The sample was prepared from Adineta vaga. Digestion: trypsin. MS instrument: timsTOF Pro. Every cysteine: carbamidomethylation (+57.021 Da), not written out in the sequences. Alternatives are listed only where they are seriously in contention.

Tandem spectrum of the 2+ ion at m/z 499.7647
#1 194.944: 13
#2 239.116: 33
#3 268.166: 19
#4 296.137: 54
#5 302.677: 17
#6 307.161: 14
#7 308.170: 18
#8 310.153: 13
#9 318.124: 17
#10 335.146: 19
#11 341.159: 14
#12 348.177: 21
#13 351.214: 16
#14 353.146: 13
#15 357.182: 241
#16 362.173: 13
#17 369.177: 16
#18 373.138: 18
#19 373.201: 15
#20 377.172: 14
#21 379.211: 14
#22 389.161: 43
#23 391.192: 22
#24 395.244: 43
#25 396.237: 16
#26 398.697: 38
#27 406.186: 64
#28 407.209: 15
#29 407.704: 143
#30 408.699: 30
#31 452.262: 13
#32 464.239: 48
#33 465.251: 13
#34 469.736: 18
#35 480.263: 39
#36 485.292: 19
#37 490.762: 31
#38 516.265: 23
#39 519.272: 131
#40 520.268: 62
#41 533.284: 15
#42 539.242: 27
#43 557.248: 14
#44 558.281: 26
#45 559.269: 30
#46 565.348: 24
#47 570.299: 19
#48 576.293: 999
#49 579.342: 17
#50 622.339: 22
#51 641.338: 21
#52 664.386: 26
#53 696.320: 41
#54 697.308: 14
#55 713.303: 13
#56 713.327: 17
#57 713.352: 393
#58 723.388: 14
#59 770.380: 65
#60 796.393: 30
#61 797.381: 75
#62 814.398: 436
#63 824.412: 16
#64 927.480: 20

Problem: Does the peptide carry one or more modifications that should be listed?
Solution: No, none.

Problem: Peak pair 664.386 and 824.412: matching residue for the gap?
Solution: That is a gap of 160.026, so it matches cysteine (C) with carbamidomethylation (residue mass 160.031).

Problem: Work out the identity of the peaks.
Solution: [(335.15, "y2 +CR"), (406.19, "y3 +A"), (519.27, "y4 +L"), (576.29, "y5 +G"), (713.35, "y6 +H"), (357.18, "y6++"), (814.40, "y7 +T"), (407.70, "y7++"), (927.48, "y8 +I"), (464.24, "y8++"), (480.26, "b5"), (664.39, "b7 +LA"), (824.41, "b8 +C"), (318.12, "y2-NH3"), (389.16, "y3-NH3"), (559.27, "y5-NH3"), (696.32, "y6-NH3"), (796.39, "y7-H2O"), (797.38, "y7-NH3"), (398.70, "y7-H2O++"), (268.17, "b3-H2O"), (452.26, "a5"), (490.76, "p-H2O++"), (239.12, "internal-TH"), (296.14, "internal-THG"), (308.17, "internal-HGL"), (379.21, "internal-HGLA")]

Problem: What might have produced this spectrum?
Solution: AITHGLACR - 99%